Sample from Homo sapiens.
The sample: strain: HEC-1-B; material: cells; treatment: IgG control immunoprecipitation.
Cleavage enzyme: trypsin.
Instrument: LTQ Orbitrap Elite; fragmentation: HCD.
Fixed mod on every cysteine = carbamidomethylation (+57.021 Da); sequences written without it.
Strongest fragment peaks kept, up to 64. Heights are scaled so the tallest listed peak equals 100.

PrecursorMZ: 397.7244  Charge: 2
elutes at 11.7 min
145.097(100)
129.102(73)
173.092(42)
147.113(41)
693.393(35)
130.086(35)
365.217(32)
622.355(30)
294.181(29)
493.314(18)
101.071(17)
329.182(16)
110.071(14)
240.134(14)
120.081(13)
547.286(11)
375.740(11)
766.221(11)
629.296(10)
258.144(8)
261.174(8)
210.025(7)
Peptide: TAEKAFK
Estimated confidence: secure, 99%
Mods: none; Calculated monoisotopic mass: 793.4334 Da; Error: +1.1 ppm; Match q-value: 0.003; Protein match: Immunoglobulin G-binding protein G (spg, P06654)
Peak labels:
120.081 imm F
129.102 y1-H2O
130.086 y1-NH3
145.097 a2
147.113 y1
173.092 b2
240.134 EK-H2O internal
258.144 EK internal
294.181 y2
329.182 AEK internal
365.217 y3
493.314 y4
622.355 y5
693.393 y6